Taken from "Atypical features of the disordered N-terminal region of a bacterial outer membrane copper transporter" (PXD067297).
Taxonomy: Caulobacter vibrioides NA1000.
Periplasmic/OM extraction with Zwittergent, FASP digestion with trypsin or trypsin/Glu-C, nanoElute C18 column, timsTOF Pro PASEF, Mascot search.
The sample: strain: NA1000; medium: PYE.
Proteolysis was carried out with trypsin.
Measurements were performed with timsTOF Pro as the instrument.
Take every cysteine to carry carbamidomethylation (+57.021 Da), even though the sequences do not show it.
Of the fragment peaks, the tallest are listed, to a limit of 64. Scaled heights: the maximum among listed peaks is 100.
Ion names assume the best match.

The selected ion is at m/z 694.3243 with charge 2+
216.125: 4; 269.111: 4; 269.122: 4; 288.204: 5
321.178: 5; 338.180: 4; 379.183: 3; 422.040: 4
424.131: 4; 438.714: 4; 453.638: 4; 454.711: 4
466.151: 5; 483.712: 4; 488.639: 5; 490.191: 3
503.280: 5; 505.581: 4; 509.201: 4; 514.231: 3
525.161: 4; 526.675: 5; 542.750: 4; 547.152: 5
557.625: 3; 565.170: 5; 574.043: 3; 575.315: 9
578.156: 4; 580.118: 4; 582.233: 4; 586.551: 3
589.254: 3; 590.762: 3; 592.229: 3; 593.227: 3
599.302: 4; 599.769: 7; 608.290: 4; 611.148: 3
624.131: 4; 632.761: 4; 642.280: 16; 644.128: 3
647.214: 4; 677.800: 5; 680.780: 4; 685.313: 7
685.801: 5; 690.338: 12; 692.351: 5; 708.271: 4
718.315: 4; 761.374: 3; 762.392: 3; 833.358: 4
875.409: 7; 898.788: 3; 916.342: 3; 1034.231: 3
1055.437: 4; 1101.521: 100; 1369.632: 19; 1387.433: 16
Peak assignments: {"269.122": "b_3-H2O", "288.204": "y_2", "542.750": "y_10-NH3^2", "575.315": "y_5", "599.769": "y_11-NH3^2", "608.290": "y_11^2", "685.313": "p-H2O^2", "685.801": "p-NH3^2", "690.338": "y_6", "761.374": "y_7", "875.409": "y_8", "1101.521": "y_10"}
Candidate: ATNPENADEGTIR
Confidence: very strong
Molecular formula: C55H90N18O24; Bond coverage: 7 of 12; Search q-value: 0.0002; Source protein: Nucleoside diphosphate kinase (ndk, B8GW43); Position in protein: 91-103; Protein's organism: Caulobacter vibrioides; Observed mass: 1386.634 Da; Cleavage: one end was not made by the enzyme; Residues whose order the peaks leave open: A1-T2, P4-E5, E9-T11, I12-R13